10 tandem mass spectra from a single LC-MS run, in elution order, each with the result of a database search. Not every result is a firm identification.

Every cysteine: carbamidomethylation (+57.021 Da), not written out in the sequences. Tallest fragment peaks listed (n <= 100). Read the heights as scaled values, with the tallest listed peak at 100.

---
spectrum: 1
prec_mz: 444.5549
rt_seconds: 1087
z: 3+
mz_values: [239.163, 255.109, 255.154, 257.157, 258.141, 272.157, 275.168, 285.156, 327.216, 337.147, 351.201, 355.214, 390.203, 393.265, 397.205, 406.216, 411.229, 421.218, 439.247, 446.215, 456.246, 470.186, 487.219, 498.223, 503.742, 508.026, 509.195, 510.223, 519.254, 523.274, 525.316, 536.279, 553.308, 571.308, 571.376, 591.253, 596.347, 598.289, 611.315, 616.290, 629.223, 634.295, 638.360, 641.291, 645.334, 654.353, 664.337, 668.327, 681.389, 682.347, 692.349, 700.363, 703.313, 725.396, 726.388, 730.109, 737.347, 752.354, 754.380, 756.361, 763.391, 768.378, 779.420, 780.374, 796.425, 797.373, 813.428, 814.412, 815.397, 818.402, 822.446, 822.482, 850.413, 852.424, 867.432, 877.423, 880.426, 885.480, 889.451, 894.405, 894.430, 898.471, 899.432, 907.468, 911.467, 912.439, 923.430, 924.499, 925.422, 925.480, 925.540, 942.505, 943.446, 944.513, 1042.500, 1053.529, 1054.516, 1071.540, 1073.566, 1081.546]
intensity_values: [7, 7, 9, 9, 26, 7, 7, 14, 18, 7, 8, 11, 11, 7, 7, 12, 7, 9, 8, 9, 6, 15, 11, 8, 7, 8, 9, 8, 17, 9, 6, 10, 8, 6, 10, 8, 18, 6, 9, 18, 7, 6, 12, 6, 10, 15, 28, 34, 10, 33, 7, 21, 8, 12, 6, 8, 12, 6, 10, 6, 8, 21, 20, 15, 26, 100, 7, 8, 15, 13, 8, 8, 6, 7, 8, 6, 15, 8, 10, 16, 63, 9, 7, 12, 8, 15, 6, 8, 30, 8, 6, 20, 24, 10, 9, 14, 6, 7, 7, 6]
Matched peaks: y2-NH3 at 258.14; y2 at 275.17; y3 at 390.20; y9++ at 536.28; y5-H2O at 598.29; y5 at 616.29; y6-H2O at 754.38; b7 at 813.43; y7 at 885.48; y8-H2O at 924.50; y8-NH3 at 925.48; y8 at 942.51; y9-H2O at 1053.53; y9-NH3 at 1054.52; y9 at 1071.54
Interpretation: YPEGLRPEDQK
Confidence in the match: 90%

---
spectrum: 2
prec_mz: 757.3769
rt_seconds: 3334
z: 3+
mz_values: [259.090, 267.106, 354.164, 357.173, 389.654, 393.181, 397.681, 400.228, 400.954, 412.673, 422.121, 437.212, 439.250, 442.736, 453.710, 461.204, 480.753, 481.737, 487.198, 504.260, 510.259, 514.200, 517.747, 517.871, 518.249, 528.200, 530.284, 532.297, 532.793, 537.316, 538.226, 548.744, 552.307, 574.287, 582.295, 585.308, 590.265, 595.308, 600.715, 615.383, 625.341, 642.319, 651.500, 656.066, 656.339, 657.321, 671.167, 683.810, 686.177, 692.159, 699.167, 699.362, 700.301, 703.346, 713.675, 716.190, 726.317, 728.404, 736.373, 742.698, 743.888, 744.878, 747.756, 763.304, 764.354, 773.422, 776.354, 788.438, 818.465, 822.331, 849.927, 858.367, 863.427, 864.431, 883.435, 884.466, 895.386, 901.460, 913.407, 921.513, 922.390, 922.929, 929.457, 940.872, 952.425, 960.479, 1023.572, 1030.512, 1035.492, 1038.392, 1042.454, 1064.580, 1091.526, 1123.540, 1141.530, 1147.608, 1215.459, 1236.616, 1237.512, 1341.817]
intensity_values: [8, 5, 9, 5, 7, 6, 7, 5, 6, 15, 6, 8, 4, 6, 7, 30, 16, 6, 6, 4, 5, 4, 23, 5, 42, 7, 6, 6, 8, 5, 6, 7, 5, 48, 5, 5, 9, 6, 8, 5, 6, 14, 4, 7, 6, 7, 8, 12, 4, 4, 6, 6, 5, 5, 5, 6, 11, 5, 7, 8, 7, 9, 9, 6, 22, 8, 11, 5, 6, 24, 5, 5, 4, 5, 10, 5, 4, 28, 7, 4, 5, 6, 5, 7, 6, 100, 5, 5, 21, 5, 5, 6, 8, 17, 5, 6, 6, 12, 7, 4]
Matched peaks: y3 at 393.18; b8++ at 461.20; b9++ at 517.75; b5-H2O at 538.23; b10++ at 574.29; b13-H2O++ at 744.88; y7 at 764.35; b7 at 822.33; y8 at 863.43; y16++ at 901.46; y9 at 960.48; y10 at 1123.54; y11 at 1236.62
Interpretation: TTEHSEHVLLYPVGNSLMDK
Confidence in the match: 90%

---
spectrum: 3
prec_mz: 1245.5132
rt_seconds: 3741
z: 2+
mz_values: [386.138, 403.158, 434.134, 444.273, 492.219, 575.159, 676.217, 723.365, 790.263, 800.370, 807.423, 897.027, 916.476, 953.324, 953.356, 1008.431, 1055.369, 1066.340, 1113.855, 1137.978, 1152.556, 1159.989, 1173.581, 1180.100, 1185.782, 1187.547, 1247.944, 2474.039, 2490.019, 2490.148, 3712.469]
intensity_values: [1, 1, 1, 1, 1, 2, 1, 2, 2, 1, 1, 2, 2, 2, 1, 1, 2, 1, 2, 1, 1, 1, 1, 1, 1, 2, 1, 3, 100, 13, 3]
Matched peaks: b8 at 790.26; y7 at 807.42; b9 at 953.32; y17++ at 1008.43; precursor at 2490.02
Interpretation: GCAEGDEAYTSYYSEADYPITK
Confidence in the match: 60%
Could also be: something else (prob. 40%)

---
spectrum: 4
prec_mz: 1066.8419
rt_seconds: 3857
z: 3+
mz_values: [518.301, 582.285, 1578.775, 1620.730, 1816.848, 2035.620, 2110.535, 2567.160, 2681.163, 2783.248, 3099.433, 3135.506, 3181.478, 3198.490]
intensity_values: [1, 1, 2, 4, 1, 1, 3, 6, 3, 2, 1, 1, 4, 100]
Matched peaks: b5 at 518.30; y5 at 582.29; b15 at 1578.78; y14 at 1620.73; y16 at 1816.85; y23 at 2567.16; y24 at 2681.16; y28 at 3099.43; precursor at 3198.49
Interpretation: VLGFTNPPTHCGTPVPDVSM[Oxidation]DQIHSSFNK
Confidence in the match: 60%
Could also be: something else (prob. 40%)

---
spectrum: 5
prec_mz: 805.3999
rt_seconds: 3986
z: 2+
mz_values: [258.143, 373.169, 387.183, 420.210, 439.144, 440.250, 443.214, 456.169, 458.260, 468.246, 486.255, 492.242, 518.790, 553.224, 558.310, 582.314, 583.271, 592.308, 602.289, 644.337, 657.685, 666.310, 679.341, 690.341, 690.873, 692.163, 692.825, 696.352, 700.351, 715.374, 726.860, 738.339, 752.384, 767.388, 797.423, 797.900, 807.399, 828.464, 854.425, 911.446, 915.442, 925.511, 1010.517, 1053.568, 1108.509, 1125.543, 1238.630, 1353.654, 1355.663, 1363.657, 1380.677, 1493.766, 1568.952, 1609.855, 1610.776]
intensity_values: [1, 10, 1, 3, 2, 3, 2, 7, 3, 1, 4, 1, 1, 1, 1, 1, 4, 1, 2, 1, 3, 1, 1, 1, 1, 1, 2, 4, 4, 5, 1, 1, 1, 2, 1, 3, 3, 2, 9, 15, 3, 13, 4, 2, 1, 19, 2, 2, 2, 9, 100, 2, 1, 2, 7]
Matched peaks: b3 at 258.14; b4 at 373.17; a5 at 458.26; b5-H2O at 468.25; b5 at 486.26; b6-H2O at 583.27; b7 at 700.35; b10 at 915.44; b11-H2O at 1010.52
Interpretation: TGVDIDVGSALYASNK
Confidence in the match: 90%

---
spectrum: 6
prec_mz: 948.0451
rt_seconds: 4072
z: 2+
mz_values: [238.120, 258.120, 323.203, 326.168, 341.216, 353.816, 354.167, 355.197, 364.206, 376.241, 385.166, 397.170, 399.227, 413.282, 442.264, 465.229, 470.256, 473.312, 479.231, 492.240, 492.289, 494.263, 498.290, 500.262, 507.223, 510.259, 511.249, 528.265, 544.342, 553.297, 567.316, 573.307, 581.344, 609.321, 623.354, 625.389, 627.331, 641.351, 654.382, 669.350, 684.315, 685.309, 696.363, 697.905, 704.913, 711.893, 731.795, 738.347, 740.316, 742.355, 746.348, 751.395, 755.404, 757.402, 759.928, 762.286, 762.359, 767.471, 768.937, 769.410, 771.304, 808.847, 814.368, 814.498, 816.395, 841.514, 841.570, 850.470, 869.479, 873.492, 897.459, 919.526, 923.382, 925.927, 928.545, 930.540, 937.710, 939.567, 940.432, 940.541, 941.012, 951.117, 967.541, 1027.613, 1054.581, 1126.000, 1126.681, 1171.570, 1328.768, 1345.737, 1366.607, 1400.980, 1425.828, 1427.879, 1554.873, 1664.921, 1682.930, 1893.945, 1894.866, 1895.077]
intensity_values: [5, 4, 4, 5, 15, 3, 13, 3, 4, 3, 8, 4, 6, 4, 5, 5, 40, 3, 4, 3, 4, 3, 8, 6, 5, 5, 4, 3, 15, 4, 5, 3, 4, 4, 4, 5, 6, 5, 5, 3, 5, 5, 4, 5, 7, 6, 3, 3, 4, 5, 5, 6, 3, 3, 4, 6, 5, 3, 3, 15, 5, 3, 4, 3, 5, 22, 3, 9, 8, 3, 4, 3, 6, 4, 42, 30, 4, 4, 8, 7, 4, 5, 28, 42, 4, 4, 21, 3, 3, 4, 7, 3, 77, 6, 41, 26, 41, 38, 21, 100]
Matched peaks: b3-H2O at 323.20; b3 at 341.22; a4 at 442.26; b4 at 470.26; y4 at 473.31; internal PTTVV at 498.29; y5 at 544.34; b5 at 567.32; y14-NH3++ at 704.91; b7-H2O at 751.40; y15-H2O++ at 768.94; b7 at 769.41; y8 at 841.51; b8-H2O at 850.47; y9 at 928.55; b9 at 967.54; y10 at 1027.61; b10 at 1054.58; y11 at 1126.68; y13 at 1328.77; y14 at 1425.83; y15 at 1554.87; y16-H2O at 1664.92; y16 at 1682.93; precursor at 1895.08
Interpretation: LVQEPTTVVSPSIAVINK
Confidence in the match: 99%

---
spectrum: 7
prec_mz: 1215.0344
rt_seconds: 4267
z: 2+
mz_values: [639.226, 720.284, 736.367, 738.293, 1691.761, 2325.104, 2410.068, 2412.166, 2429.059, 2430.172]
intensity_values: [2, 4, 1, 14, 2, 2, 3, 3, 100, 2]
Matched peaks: b6 at 639.23; b7-H2O at 720.28; y6 at 736.37; b7 at 738.29; y15 at 1691.76; precursor at 2429.06
Interpretation: M[Oxidation]GTAMMVPTEDGDLDLTCTNLK
Confidence in the match: 30%
Could also be: MGTAMM[Oxidation]VPTEDGDLDLTCTNLK (prob. 20%); MGTAM[Oxidation]MVPTEDGDLDLTCTNLK (prob. 10%); something else (prob. 40%)

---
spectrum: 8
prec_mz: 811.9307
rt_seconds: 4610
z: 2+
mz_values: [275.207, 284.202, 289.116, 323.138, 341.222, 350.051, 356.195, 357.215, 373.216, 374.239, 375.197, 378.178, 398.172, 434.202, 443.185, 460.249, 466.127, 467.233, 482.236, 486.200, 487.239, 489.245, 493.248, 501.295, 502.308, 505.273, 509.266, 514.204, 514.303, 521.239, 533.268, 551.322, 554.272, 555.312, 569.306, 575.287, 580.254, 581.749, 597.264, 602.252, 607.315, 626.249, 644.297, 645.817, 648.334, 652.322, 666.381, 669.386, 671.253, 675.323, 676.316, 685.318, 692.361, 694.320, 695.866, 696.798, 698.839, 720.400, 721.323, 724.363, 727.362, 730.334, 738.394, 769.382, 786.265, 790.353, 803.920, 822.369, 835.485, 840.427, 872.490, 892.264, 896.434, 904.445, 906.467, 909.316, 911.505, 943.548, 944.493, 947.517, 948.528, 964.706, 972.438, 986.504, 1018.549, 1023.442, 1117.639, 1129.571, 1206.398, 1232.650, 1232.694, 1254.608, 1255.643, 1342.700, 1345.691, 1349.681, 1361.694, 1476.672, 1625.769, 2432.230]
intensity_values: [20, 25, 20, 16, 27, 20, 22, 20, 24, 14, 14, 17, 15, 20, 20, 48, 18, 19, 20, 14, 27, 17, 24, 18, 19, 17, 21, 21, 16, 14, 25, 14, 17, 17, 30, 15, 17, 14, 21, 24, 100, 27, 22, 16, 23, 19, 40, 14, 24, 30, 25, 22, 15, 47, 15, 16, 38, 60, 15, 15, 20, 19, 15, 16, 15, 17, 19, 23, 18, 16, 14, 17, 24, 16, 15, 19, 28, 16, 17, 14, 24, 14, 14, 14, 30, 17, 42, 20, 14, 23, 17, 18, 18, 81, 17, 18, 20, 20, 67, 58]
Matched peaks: y3-NH3 at 356.20; y3 at 373.22; y4 at 460.25; y5 at 607.32; a6 at 648.33; b6 at 676.32; y6 at 720.40; b7 at 790.35; y8 at 947.52; y10 at 1117.64; y11 at 1232.65; y12-H2O at 1342.70
Interpretation: VYQDGLNLIFSPTR
Confidence in the match: 99%

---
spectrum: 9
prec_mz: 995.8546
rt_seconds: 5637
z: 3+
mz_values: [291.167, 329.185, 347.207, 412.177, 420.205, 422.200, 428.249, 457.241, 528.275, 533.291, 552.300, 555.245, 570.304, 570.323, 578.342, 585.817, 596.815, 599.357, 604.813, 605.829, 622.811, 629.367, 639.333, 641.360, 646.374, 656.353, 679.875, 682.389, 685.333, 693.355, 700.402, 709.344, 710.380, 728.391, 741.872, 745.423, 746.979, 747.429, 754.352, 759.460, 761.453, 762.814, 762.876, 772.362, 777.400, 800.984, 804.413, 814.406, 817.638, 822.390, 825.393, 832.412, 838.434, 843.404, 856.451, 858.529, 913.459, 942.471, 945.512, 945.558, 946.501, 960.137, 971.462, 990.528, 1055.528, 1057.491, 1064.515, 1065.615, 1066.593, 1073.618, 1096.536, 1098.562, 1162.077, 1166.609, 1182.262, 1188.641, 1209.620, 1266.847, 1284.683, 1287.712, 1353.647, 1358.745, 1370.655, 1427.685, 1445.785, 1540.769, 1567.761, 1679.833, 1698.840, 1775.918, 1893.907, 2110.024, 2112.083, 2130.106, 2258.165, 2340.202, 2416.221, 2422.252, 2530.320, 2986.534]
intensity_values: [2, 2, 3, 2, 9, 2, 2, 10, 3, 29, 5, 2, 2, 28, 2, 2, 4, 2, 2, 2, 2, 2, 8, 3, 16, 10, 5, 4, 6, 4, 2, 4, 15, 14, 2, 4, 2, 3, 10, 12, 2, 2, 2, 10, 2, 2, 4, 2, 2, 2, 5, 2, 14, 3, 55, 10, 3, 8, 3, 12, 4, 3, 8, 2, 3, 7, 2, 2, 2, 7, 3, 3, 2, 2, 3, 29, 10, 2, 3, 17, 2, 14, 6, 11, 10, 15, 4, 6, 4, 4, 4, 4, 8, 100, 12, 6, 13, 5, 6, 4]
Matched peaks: y3 at 291.17; b3 at 329.19; y4 at 420.21; internal QSVL at 428.25; b4 at 457.24; y5 at 533.29; b5 at 570.32; y11-H2O++ at 585.82; y6 at 646.37; y13++ at 679.88; a7 at 700.40; b7-H2O at 710.38; b7 at 728.39; y7 at 759.46; b8-H2O at 838.43; b8 at 856.45; y8 at 858.53; y9 at 945.56; y10 at 1073.62; y11 at 1188.64; y12 at 1287.71; b13-NH3 at 1353.65; y13 at 1358.75; b13 at 1370.66; b14 at 1427.69; y14 at 1445.79; b15 at 1540.77; b17 at 1698.84; y17 at 1775.92; b21-H2O at 2110.02; y21-H2O at 2112.08; y21 at 2130.11; y22 at 2258.17; b23 at 2340.20; y24 at 2416.22
Interpretation: NTLQLSAQPGSLCGLSAVDQSVLILESGK
Confidence in the match: 50%
Could also be: NTLQISAQPGSLCGLSAVDQSVLILESGK (prob. 50%)

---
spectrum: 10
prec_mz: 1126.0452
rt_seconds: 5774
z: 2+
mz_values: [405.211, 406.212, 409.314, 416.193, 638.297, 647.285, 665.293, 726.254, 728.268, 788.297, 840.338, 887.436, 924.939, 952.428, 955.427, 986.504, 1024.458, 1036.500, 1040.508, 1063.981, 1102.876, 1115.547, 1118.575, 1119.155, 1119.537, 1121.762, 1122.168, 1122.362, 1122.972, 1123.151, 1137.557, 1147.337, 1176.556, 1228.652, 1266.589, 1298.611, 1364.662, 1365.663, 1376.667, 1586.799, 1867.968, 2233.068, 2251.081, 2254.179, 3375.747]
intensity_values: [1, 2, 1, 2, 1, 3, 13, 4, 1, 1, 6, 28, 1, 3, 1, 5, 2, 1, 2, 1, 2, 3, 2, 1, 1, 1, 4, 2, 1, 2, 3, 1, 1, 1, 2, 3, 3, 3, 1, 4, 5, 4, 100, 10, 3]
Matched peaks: b4 at 405.21; b6-H2O at 647.29; b6 at 665.29; y7 at 887.44; y8 at 986.50; y9 at 1115.55; b10-NH3 at 1119.54; y10 at 1228.65; b12 at 1364.66; b12 13C at 1365.66; y13 at 1586.80; precursor at 2251.08
Interpretation: GSLFMEPNFLEVPNSLDWR
Confidence in the match: 90%

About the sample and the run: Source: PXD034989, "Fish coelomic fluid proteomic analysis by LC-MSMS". Digestion: trypsin. Instrument of acquisition: timsTOF Pro.